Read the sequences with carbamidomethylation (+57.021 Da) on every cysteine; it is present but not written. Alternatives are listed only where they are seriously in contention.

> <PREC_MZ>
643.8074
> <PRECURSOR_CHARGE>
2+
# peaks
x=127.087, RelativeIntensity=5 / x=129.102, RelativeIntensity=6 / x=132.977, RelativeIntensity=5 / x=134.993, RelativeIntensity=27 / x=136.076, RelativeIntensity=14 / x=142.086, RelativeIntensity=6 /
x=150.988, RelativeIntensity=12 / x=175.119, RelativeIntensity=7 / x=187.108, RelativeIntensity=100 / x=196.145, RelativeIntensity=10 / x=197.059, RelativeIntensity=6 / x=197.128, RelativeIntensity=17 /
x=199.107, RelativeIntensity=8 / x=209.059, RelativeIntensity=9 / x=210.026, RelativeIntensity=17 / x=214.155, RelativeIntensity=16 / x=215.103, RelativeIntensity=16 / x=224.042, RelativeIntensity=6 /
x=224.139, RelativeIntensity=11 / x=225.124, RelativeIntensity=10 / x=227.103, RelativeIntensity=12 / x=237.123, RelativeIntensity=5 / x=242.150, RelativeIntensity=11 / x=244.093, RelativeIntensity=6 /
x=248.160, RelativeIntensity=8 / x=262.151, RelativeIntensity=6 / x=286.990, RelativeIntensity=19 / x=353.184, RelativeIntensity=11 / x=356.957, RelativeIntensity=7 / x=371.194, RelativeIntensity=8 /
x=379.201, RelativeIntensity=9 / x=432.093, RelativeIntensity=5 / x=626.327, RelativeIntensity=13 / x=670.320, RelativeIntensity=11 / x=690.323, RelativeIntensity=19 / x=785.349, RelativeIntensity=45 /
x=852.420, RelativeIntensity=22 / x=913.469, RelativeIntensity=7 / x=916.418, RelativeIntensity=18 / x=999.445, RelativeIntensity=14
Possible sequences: {"QLEPEPGDM(+15.99)VR": "90%"}
Modified residues: oxidation on M9
Elemental formula: C53H87N15O20S
Theoretical neutral mass: 1285.5973 Da
Precursor error: +2.3 ppm
Bonds covered: 4 of 10
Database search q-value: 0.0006
Organism: Synechococcus sp.
Assignments:
y(1)	175.12
a(2)	214.16
b(2)-H2O	224.14
b(2)-NH3	225.12
b(2)	242.15
b(3)-H2O	353.18
b(3)	371.19
y(6)-CH4SO	626.33
y(6)	690.32
y(8)-CH4SO	852.42
y(8)	916.42

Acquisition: Taxon: Synechococcus elongatus PCC 7942 = FACHB-805. Conditions of this sample: strain: PCC 7942; material: cells; genotype: sucrose export strain (CscB-SPS); extract: streptavidin-enriched biotinylated proteins; comparison: NblS-APEX2 bait versus parent strain without fusion. The protease here was trypsin. Measurements were performed with Q Exactive as the instrument. Fragment m/z values are singly charged equivalents where a charge could be assigned, and as recorded otherwise.